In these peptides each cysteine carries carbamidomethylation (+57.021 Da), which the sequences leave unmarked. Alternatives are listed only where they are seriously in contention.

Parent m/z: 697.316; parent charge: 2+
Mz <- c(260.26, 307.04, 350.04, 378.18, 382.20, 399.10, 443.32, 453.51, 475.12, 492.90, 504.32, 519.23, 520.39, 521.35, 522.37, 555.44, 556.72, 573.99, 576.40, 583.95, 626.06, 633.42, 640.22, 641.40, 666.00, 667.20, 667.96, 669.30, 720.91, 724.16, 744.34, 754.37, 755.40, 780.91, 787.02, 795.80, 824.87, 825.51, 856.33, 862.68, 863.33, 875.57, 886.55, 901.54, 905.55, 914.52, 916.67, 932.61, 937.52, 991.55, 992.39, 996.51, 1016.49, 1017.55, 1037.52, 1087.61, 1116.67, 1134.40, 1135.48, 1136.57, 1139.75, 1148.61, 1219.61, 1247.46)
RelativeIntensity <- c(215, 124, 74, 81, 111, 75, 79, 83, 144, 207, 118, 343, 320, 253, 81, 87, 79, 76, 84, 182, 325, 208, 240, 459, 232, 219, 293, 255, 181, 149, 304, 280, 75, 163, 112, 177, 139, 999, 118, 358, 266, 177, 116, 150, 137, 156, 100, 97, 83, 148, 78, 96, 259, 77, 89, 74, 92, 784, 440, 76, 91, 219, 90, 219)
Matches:
1. (fo)-DYADFLHEDLK - 0.80
2. something unlisted - 0.20
Observed mass: 1392.617 Da
Peaks accounted for: y2 = 260.26; b2 = 307.04; a3 = 350.04; b3 = 378.18; b4-H2O = 475.12; y4 = 504.32; y10++ = 626.06; b5 = 640.22; y5 = 641.40; y6 = 754.37; y6 iso1 = 755.40; y7 = 901.54; y8 = 1016.49; y8 iso1 = 1017.55; y9 = 1087.61; b9 = 1134.40; b9 iso1 = 1135.48; b10 = 1247.46

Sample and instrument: The sample was taken from Bacillus subtilis subsp. subtilis str. 168. FLAG-tagged protein pulled down with anti-FLAG M2 beads from LB-grown cells, SDS-PAGE, in-gel trypsin digestion, C18 cleanup; Easy-nLC 1200, 50 cm C18 column, 60 min gradient, Q Exactive Plus, HCD, label-free. Sample conditions: strain: 168; material: cells; medium: LB; extract: anti-FLAG affinity pull-down, in-gel tryptic digest. Proteolysis: trypsin. Spectrometer: Q Exactive Plus. MS2 resolution: low (0.5 m/z tolerance).